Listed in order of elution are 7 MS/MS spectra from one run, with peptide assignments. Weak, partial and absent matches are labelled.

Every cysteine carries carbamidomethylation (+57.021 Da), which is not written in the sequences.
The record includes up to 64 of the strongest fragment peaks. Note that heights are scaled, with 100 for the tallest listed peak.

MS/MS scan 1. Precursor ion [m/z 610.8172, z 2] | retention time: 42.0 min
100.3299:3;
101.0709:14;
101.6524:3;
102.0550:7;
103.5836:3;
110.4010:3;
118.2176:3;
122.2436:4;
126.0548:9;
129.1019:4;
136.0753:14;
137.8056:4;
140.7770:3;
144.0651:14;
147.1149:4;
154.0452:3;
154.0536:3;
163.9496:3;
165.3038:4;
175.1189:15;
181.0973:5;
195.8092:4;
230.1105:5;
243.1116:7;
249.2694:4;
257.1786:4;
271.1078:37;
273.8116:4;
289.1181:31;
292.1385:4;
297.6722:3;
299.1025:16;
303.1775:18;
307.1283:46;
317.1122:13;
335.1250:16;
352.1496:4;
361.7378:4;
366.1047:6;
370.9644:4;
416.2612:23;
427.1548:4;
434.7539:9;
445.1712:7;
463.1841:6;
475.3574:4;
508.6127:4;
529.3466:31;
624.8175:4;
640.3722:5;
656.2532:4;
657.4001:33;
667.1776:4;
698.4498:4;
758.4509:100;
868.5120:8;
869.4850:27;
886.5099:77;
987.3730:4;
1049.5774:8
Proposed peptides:
#1 (ac)-EYQTQLIQR, 99%
Calculated mass: 1219.6197 Da
Bond coverage: 8 of 8
Protein: Cytoplasmic dynein 1 heavy chain 1 (DYNC1H1, Q14204)
Species: Homo sapiens
Peak labels: 175.1189 [y1]; 303.1775 [y2]; 416.2612 [y3]; 529.3466 [y4]; 657.4001 [y5]; 758.4509 [y6]; 886.5099 [y7]; 1049.5774 [y8]; 335.1250 [b2]; 463.1841 [b3]; 640.3722 [y5-17]; 869.4850 [y7-17]; 434.7539 [y7-18^2]; 317.1122 [b2-18]; 445.1712 [b3-18]; 144.0651 [a1]; 307.1283 [a2]; 101.0709 [immonium Q]; 102.0550 [immonium E]; 136.0753 [immonium Y]

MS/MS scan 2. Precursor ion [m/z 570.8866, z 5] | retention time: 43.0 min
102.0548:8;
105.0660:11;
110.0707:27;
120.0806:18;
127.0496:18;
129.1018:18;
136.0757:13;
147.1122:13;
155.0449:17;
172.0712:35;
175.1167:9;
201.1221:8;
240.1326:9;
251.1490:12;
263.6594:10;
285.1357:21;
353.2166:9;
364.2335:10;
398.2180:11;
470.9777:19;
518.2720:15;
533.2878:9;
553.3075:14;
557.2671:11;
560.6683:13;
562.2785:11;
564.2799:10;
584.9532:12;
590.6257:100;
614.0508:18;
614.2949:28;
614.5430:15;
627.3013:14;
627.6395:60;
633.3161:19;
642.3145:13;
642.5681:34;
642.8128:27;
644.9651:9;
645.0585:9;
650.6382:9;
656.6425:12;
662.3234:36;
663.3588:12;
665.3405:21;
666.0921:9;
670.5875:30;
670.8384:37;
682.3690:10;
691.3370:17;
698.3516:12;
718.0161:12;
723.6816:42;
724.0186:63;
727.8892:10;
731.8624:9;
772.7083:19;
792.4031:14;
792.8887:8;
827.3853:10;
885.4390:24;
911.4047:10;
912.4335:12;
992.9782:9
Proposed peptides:
#1 GNLLHFPSSQGEEEKEKLEGDHTIR, 99%
Calculated mass: 2849.3944 Da
Bond coverage: 14 of 24
Protein: TP53-binding protein 1 (TP53BP1, Q12888)
Species: Homo sapiens
Peak labels: 175.1167 [y1]; 263.6594 [y4^2]; 698.3516 [y6]; 827.3853 [y7]; 663.3588 [y11^2]; 727.8892 [y12^2]; 792.4031 [y13^2]; 885.4390 [y15^2]; 590.6257 [y15^3]; 633.3161 [y16^3]; 992.9782 [y17^2]; 662.3234 [y17^3]; 691.3370 [y18^3]; 723.6816 [y19^3]; 772.7083 [y20^3]; 172.0712 [b2]; 682.3690 [b6]; 155.0449 [b2-17]; 518.2720 [b5-17]; 665.3405 [b6-17]; 251.1490 [int(LH)]; 285.1357 [int(HF)]; 364.2335 [int(LLH)]; 398.2180 [int(LHF)]; 102.0548 [immonium E]; 110.0707 [immonium H]; 120.0806 [immonium F]; 724.0186 [y19^3 iso1]

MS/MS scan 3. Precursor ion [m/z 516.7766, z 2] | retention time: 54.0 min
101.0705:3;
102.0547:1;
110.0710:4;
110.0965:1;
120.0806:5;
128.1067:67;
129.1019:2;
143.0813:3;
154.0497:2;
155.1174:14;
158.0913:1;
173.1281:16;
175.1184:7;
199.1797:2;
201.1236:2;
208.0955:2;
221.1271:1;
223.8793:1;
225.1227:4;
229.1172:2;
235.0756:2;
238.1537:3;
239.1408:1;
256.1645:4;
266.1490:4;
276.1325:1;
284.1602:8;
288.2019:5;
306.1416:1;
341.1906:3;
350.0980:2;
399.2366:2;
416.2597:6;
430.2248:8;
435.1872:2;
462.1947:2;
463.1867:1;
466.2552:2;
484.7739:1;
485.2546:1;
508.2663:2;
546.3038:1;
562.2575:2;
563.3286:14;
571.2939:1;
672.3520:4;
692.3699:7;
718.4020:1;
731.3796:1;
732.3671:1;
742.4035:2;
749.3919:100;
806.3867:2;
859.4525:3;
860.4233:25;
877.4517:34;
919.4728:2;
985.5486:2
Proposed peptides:
#1 (ac)-LQGEFQLR, 99%
Calculated mass: 1031.5400 Da
Bond coverage: 7 of 7
Protein: Cytoplasmic dynein 1 heavy chain 1 (DYNC1H1, Q14204)
Species: Homo sapiens
Peak labels: 175.1184 [y1]; 288.2019 [y2]; 416.2597 [y3]; 563.3286 [y4]; 692.3699 [y5]; 749.3919 [y6]; 877.4517 [y7]; 284.1602 [b2]; 158.0913 [y1-17]; 399.2366 [y3-17]; 546.3038 [y4-17]; 731.3796 [y6-18]; 732.3671 [y6-17]; 860.4233 [y7-17]; 430.2248 [y7-18^2]; 266.1490 [b2-18]; 128.1067 [a1]; 256.1645 [a2]; 508.2663 [parent-17^2]; 276.1325 [int(FQ)]; 462.1947 [int(QGEF)]; 101.0705 [immonium Q]; 102.0547 [immonium E]; 120.0806 [immonium F]
Likely also present: SM(ox)DIVLTVTMVHGK (3+), giving 235.0756 [b2]; 341.1906 [y3]; 350.0980 [b3]; 463.1867 [b4]; 672.3520 [y6]; 985.5486 [y9]

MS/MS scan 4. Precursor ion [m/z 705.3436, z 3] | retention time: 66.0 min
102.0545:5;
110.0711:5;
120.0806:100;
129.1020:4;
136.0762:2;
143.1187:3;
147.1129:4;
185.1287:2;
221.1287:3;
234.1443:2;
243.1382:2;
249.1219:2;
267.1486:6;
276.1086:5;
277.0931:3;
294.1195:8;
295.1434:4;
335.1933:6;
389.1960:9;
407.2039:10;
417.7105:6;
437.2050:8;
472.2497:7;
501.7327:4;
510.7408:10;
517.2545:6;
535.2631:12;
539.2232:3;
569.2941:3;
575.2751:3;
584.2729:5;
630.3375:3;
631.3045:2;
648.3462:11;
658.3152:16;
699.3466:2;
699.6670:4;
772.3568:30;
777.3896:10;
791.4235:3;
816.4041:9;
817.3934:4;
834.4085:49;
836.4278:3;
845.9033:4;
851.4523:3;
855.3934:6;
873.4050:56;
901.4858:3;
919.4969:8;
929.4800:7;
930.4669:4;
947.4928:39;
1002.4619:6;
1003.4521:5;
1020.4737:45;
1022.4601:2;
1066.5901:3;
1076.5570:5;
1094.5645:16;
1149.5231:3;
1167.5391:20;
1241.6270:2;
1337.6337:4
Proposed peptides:
#1 (ac)-NHLQLEGLFFTNGEHTSK, 90%
Calculated mass: 2113.0229 Da
Bond coverage: 15 of 17
Protein: Apolipoprotein B-100 (APOB, P04114)
Species: Homo sapiens
Peak labels: 147.1129 [y1]; 234.1443 [y2]; 335.1933 [y3]; 472.2497 [y4]; 658.3152 [y6]; 772.3568 [y7]; 873.4050 [y8]; 437.2050 [y8^2]; 1020.4737 [y9]; 510.7408 [y9^2]; 1167.5391 [y10]; 584.2729 [y10^2]; 1337.6337 [y12]; 294.1195 [b2]; 407.2039 [b3]; 535.2631 [b4]; 648.3462 [b5]; 777.3896 [b6]; 389.1960 [b6^2]; 834.4085 [b7]; 417.7105 [b7^2]; 947.4928 [b8]; 1094.5645 [b9]; 1241.6270 [b10]; 129.1020 [y1-18]; 855.3934 [y8-18]; 1002.4619 [y9-18]; 1003.4521 [y9-17]; 501.7327 [y9-18^2]; 1149.5231 [y10-18]; 575.2751 [y10-18^2]; 845.9033 [y15-17^2]; 276.1086 [b2-18]; 277.0931 [b2-17]; 517.2545 [b4-18]; 630.3375 [b5-18]; 816.4041 [b7-18]; 817.3934 [b7-17]; 929.4800 [b8-18]; 930.4669 [b8-17]; 1076.5570 [b9-18]; 919.4969 [a8]; 699.3466 [parent-18^3]; 699.6670 [parent-17^3]; 221.1287 [int(FT-28)]; 249.1219 [int(FT)]; 267.1486 [int(FF-28)]; 295.1434 [int(FF)]; 102.0545 [immonium E]; 110.0711 [immonium H]; 120.0806 [immonium F]

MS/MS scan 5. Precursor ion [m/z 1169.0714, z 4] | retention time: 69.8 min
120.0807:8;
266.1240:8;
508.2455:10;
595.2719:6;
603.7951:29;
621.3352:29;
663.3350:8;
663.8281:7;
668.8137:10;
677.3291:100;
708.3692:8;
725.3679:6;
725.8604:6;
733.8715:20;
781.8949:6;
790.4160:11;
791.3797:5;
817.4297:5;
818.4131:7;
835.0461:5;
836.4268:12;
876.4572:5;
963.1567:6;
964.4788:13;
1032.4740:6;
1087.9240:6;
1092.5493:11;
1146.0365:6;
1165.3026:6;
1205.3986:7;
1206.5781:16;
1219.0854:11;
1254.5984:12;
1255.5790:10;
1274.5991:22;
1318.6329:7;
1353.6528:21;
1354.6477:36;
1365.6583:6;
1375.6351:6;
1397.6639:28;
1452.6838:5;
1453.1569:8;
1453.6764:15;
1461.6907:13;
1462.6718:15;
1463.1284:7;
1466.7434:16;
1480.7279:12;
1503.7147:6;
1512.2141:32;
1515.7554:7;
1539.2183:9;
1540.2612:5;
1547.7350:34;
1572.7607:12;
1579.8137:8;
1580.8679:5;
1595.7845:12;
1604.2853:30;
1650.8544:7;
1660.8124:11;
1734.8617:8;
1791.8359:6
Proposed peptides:
#1 HQELLSQQQNFILATQSAQAFLDQHGHNLTPEEQQM(ox)LQQK, 90%
Calculated mass: 4672.2729 Da
Bond coverage: 19 of 39
Protein: Microtubule-actin cross-linking factor 1, isoforms 1/2/3/4/5 (MACF1, Q9UPN3)
Species: Homo sapiens
Peak labels: 1274.5991 [y10]; 1375.6351 [y11]; 1219.0854 [y20^2]; 1254.5984 [y21^2]; 1318.6329 [y22^2]; 1397.6639 [y24^2]; 1461.6907 [y25^2]; 1512.2141 [y26^2]; 1547.7350 [y27^2]; 1604.2853 [y28^2]; 1660.8124 [y29^2]; 266.1240 [b2]; 508.2455 [b4]; 621.3352 [b5]; 708.3692 [b6]; 836.4268 [b7]; 964.4788 [b8]; 1092.5493 [b9]; 1206.5781 [b10]; 603.7951 [b10^2]; 1353.6528 [b11]; 677.3291 [b11^2]; 1466.7434 [b12]; 733.8715 [b12^2]; 1579.8137 [b13]; 790.4160 [b13^2]; 1650.8544 [b14]; 876.4572 [b15^2]; 1365.6583 [y24-64^2]; 1452.6838 [y25-18^2]; 1453.1569 [y25-17^2]; 1503.7147 [y26-17^2]; 1539.2183 [y27-17^2]; 1595.7845 [y28-17^2]; 818.4131 [b7-18]; 668.8137 [b11-17^2]; 725.3679 [b12-17^2]; 781.8949 [b13-17^2]; 817.4297 [b14-17^2]; 1734.8617 [b15-17]; 120.0807 [immonium F]

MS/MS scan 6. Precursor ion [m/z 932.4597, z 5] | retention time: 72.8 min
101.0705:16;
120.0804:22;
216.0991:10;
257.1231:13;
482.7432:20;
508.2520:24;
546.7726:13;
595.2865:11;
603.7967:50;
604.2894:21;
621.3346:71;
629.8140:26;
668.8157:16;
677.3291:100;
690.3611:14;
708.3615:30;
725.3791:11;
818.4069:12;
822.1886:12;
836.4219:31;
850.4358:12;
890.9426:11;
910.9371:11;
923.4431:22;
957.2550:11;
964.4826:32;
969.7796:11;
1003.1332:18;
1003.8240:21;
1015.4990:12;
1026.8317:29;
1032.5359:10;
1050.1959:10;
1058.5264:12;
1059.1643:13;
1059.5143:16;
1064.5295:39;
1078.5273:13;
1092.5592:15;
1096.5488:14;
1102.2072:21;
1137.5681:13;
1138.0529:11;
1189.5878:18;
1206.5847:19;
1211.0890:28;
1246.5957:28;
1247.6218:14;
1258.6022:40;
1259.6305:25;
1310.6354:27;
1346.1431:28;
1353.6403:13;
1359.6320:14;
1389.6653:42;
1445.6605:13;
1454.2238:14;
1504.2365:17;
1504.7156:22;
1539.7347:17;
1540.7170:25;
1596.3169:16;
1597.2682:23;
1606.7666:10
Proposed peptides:
#1 HQELLSQQQNFILATQSAQAFLDQHGHNLTPEEQQMLQQK at M+1, 70%
#2 HQELLSQQQNFILATQ(deam)SAQAFLDQHGHNLTPEEQQMLQQK, 20%
The 1 Da shift has two readings: isotope or deamidation.
Protein: Microtubule-actin cross-linking factor 1, isoforms 1/2/3/4/5 (MACF1, Q9UPN3)
Species: Homo sapiens
Peak labels (first sequence): 1258.6022 [y10]; 629.8140 [y10^2]; 1359.6320 [y11]; 890.9426 [y15^2]; 1137.5681 [y19^2]; 1211.0890 [y20^2]; 1246.5957 [y21^2]; 1310.6354 [y22^2]; 1346.1431 [y23^2]; 1389.6653 [y24^2]; 1504.2365 [y26^2]; 1003.1332 [y26^3]; 1539.7347 [y27^2]; 1026.8317 [y27^3]; 1064.5295 [y28^3]; 1102.2072 [y29^3]; 508.2520 [b4]; 621.3346 [b5]; 708.3615 [b6]; 836.4219 [b7]; 964.4826 [b8]; 482.7432 [b8^2]; 1092.5592 [b9]; 546.7726 [b9^2]; 1206.5847 [b10]; 603.7967 [b10^2]; 1353.6403 [b11]; 677.3291 [b11^2]; 1015.4990 [y8-17]; 690.3611 [b6-18]; 818.4069 [b7-18]; 595.2865 [b10-17^2]; 668.8157 [b11-17^2]; 216.0991 [int(SQ)]; 257.1231 [int(QQ)]; 101.0705 [immonium Q]; 120.0804 [immonium F]

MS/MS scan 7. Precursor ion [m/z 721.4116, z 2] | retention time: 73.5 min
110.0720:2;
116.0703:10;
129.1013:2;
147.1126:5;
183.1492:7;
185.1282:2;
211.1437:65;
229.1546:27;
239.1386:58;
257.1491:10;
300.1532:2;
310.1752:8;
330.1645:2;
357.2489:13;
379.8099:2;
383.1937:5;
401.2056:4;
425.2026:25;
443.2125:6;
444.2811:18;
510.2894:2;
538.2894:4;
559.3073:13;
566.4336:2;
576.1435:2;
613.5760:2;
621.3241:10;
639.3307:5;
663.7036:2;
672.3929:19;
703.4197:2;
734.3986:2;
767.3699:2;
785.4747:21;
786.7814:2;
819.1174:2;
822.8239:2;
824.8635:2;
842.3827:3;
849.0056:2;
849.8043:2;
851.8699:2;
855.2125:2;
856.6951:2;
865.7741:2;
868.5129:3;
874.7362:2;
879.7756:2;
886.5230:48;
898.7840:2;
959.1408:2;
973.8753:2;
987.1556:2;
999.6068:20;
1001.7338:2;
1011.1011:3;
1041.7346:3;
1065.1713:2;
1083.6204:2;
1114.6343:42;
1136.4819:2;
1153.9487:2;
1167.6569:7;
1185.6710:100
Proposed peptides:
#1 (ac)-TLADLTLLDSPIK, 99%
Calculated mass: 1440.8076 Da
Bond coverage: 10 of 12
Protein: Apolipoprotein B-100 (APOB, P04114)
Species: Homo sapiens
Peak labels: 147.1126 [y1]; 357.2489 [y3]; 444.2811 [y4]; 559.3073 [y5]; 672.3929 [y6]; 785.4747 [y7]; 886.5230 [y8]; 999.6068 [y9]; 1114.6343 [y10]; 1185.6710 [y11]; 257.1491 [b2]; 443.2125 [b4]; 129.1013 [y1-18]; 868.5129 [y8-18]; 1167.6569 [y11-18]; 239.1386 [b2-18]; 310.1752 [b3-18]; 425.2026 [b4-18]; 538.2894 [b5-18]; 639.3307 [b6-18]; 116.0703 [a1]; 229.1546 [a2]; 183.1492 [int(PI-28)]; 185.1282 [int(LA)]; 211.1437 [int(PI)]; 300.1532 [int(LAD)]; 330.1645 [int(DLT)]; 401.2056 [int(ADLT)]

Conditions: Organism(s): Homo sapiens. The peptides result from digestion with trypsin. Note that fragmentation was by HCD.